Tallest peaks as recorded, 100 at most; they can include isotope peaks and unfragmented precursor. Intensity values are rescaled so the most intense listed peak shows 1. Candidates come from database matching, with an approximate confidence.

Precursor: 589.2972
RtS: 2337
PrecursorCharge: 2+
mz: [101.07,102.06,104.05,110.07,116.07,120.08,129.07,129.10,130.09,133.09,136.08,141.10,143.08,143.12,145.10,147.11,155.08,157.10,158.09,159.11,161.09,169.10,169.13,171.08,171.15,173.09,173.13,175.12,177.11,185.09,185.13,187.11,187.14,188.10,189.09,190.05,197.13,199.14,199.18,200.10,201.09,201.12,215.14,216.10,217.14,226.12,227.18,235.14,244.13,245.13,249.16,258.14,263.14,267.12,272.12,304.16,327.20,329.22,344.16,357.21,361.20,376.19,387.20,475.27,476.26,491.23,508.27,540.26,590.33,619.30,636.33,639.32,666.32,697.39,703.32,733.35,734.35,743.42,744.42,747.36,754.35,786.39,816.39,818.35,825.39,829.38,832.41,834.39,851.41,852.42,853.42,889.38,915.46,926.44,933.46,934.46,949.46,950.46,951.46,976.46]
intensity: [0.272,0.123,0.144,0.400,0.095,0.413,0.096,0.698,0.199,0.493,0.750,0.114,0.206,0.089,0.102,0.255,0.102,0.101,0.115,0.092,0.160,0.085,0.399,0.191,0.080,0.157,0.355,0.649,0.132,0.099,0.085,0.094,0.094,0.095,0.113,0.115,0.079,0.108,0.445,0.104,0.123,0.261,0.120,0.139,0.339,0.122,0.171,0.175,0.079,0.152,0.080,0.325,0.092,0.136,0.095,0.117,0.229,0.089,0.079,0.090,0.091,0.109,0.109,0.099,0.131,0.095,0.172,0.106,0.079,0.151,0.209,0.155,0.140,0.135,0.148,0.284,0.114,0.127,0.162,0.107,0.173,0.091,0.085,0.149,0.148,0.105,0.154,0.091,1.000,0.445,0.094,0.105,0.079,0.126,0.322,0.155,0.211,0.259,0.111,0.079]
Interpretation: LMTVNSVEER (prob. 0.90)
Calculated monoisotopic mass: 1176.5809 Da; Precursor mass error: -0.9 ppm; Source protein: ATP-dependent helicase brm (brm, P25439); Organism: Drosophila melanogaster; Observed mass: 1176.580 Da
Assigned peaks: immonium E at 102.06, immonium M at 104.05, y(1)-NH3 at 158.09, y(1) at 175.12, a(2) at 217.14, b(2) at 245.13, y(2) at 304.16, y(5) at 619.30, y(6) at 733.35, y(6) M+1 at 734.35, y(7) at 832.41, y(8) at 933.46, y(8) M+1 at 934.46

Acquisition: organism=Drosophila melanogaster. Digestion of the proteins employed trypsin. Instrument: Q Exactive, HCD.